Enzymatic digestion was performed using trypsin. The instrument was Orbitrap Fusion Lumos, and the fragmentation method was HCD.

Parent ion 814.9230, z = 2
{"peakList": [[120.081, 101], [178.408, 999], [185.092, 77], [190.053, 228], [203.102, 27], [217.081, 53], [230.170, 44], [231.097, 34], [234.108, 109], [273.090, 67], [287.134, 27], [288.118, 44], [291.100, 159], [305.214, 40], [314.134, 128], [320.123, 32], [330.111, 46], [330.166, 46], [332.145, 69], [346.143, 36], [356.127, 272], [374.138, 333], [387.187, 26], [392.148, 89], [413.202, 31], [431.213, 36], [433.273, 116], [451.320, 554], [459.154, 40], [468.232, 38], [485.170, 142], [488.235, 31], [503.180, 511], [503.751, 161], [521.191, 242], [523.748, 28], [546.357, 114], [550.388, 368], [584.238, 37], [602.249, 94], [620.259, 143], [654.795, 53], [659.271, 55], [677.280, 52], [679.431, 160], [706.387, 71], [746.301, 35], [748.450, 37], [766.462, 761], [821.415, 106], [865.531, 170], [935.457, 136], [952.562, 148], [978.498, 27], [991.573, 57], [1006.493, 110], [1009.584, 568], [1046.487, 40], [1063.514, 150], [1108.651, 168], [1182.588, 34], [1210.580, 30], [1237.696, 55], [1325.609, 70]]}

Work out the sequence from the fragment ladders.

From precursor m/z 814.9230 and charge 2+, the neutral mass comes to 1627.831 Da.

Stepping through the y ions from the C-terminus, beginning from water plus a proton (19.018):
y1 451.320: +432.302 = K(+304.21)
y2 550.388: +99.068 = V
y3 679.431: +129.043 = E
y4 766.462: +87.031 = S
y5 865.531: +99.069 = V
y6 952.562: +87.031 = S
y7 1009.584: +57.022 = G
y8 1108.651: +99.067 = V
y9 1237.696: +129.045 = E
MH+ exceeds the last y ion by 391.14, corresponding to a gap, not read here

For the b series, read from the N-terminus and start from a proton (1.007):
b1 190.053: +189.046 = M(+15.99) with the terminal +42.01
b2 291.100: +101.047 = T
b3 392.148: +101.048 = T
b4 521.191: +129.043 = E
b5 620.259: +99.068 = V
b6 677.280: +57.021 = G

The matching peptide is (+42.01)-M(+15.99)TTEVGSVSEVK(+304.21); 1627.830 Da is its calculated mass.

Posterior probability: 0.99
Fragment matches:
- y1, 451.320
- y2, 550.388
- y3, 679.431
- y4, 766.462
- y5, 865.531
- y6, 952.562
- y7, 1009.584
- y8, 1108.651
- y9, 1237.696
- b1, 190.053
- b2, 291.100
- b3, 392.148
- b4, 521.191
- b5, 620.259
- b6, 677.280
- y4-H2O, 748.450
- y7-H2O, 991.573
- b2-H2O, 273.090
- b3-H2O, 374.138
- b4-H2O, 503.180
- b5-H2O, 602.249
- b6-H2O, 659.271
- b7-H2O, 746.301
- int. TT-H2O, 185.092
- int. TT, 203.102
- int. SE, 217.081
- int. TE, 231.097
- int. TTE-H2O, 314.134
- int. TEV, 330.166
- int. TTE, 332.145
- int. TEVG, 387.187
- int. TTEV, 431.213
- cleaved tag, 305.214